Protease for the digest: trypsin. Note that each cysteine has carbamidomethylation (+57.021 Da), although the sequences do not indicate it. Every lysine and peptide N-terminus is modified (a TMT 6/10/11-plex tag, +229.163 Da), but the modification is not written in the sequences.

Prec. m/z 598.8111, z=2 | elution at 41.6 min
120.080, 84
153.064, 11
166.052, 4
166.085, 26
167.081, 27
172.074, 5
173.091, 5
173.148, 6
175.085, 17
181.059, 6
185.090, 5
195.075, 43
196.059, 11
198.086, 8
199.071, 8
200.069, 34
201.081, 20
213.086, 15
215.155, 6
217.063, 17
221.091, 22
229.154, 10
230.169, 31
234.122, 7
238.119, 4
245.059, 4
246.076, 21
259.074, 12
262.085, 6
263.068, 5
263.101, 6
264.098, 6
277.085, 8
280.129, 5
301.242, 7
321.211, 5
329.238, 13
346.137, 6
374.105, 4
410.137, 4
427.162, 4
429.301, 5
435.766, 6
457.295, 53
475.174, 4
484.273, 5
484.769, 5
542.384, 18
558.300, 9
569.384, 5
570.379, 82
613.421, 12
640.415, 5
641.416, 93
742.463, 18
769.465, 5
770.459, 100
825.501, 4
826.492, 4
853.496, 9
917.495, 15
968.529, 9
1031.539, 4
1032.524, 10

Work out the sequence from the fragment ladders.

In neutral form, the 2+ precursor at m/z 598.8111 has a mass of 1195.608 Da.

Series: y; read from: C-terminus; start: water plus a proton (19.018):
y1 166.085: +147.067 = F
y2 280.129: +114.044 = N
y3 427.162: +147.033 = M(+15.99)
From the final y ion to the whole peptide (MH+): 769.45 = a stretch that the mass alone does not identify

Beginning at a proton (1.007), read the b ions from the N-terminus:
b1 329.238: +328.231 = V with the terminal +229.16
b2 457.295: +128.057 = Q
b3 570.379: +113.084 = L/I
b4 641.416: +71.037 = A
b5 770.459: +129.043 = E
b6 917.495: +147.036 = M(+15.99)
b7 1031.539: +114.044 = N
Interval from the last b ion to the full peptide (MH+ less H2O): 147.07 = F

The spectrum matches VQLAEM[Oxidation]NF, whose calculated mass is 1195.611 Da. Caveat: nothing in these steps tells L from I.

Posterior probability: 99%
What each peak is: imm(F) (120.080), y1 (166.085), tag ion (230.169), internal EM[Oxidation]-H2O (259.074), internal M[Oxidation]N (262.085), y2-NH3 (263.101), internal EM[Oxidation] (277.085), y2 (280.129), a1 (301.242), b1 (329.238), y3-NH3 (410.137), y3 (427.162), a2 (429.301), b2 (457.295), a3 (542.384), b3 (570.379), a4 (613.421), b4 (641.416), a5 (742.463), b5 (770.459), b6-CH4SO (853.496), b6 (917.495), b7 (1031.539)